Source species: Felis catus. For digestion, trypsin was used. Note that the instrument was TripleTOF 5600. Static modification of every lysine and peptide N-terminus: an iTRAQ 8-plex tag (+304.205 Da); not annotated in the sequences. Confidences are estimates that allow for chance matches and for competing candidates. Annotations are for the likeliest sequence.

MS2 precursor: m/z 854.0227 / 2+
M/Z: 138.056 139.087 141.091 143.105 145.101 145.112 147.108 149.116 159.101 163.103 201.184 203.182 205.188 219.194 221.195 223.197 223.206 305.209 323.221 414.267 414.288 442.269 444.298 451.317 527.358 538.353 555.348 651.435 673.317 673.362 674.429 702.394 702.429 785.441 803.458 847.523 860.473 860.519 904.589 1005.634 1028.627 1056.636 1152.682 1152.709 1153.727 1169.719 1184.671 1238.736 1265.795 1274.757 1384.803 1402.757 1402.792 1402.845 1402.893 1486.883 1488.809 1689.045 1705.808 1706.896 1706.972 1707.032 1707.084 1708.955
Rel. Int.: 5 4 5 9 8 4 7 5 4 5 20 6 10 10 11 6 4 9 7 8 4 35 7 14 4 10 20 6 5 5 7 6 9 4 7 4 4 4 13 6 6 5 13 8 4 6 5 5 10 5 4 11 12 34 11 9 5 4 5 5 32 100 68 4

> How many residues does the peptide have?
The peptide has 10 residues.

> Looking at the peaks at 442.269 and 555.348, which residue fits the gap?
The gap is 113.079, which matches leucine or isoleucine (L/I), residue mass 113.084.

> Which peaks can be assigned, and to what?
{"451.317": "y1", "538.353": "y2", "651.435": "y3", "904.589": "y6", "1005.634": "y7", "1152.682": "y8", "1265.795": "y9", "442.269": "b1", "555.348": "b2", "702.429": "b3", "803.458": "b4", "1169.719": "b8", "1238.736": "b9-H2O", "527.358": "a2", "674.429": "a3"}

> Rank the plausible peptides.
1. HLFTGPVLSK (99%)

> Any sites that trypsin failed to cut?
None were missed.

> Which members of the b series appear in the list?
b1, b2, b3, b4 and b8.

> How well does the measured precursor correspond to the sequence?
Calculated m/z: 854.0243; error: -1.9 ppm.

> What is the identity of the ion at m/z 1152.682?
Ion: y8. m/z: 1152.682. Corresponds to the last 8 residues (FTGPVLSK), charge 1+.